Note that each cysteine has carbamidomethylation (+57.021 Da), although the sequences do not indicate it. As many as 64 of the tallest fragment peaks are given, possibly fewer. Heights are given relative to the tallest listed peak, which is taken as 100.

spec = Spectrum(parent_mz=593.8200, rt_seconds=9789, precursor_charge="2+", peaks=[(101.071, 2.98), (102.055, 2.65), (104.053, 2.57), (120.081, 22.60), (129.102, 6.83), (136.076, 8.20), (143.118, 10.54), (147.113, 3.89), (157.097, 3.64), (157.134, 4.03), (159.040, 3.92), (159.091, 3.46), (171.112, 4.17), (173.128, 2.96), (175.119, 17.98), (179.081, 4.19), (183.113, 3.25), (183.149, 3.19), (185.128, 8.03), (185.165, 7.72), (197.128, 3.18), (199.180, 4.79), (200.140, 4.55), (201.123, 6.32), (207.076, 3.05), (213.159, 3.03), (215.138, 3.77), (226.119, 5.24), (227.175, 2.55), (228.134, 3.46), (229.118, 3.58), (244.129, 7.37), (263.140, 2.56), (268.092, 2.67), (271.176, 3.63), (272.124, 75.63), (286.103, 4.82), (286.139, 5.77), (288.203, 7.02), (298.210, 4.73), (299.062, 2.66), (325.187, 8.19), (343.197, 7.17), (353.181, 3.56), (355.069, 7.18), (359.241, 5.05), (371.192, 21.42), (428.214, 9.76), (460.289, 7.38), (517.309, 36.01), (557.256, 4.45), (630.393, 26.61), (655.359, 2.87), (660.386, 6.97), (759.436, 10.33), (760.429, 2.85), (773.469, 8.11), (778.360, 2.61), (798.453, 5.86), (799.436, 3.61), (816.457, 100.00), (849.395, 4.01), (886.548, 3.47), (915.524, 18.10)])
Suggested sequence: [+43.0058]-DLVGELGTALR
Confidence in the match: 0.90
Modified residues: carbamylation on the N-terminus | Molecular formula: C50H87N15O18 | Theoretical neutral mass: 1185.6354 Da | From protein: Tissue alpha-L-fucosidase (FUCA1, P04066) | Position in protein: 163-173 | Protein's organism: Homo sapiens | Measured neutral mass: 1185.625 Da | Order not fixed by the main ion series: none
Ion assignments: Imm-E 102.055 | int(VG-CO) 129.102 | int(LG-CO) 143.118 | int(VG) 157.097 | int(AL-CO) 157.134 | b1 159.040 | int(LG) 171.112 | y1 175.119 | int(AL) 185.128 | int(LV-CO) 185.165 | int(LV) 213.159 | a2 244.129 | y2-NH3 271.176 | b2 272.124 | int(VGE) 286.139 | y2 288.203 | a3 343.197 | b3-H2O 353.181 | y3 359.241 | b3 371.192 | b4 428.214 | y4 460.289 | y5 517.309 | b5 557.256 | y6 630.393 | y7 759.436 | y8-H2O 798.453 | y8-NH3 799.436 | y8 816.457 | y9 915.524

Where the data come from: Species: Homo sapiens. Experimental condition: material: prostate tissue, formalin-fixed paraffin-embedded; method: Super-SILAC spike-in standard, SAX fractionation, Q Exactive; extract: whole cell protein extract, FASP digest. The protein sample was treated with trypsin for digestion. Fragmentation was done with HCD.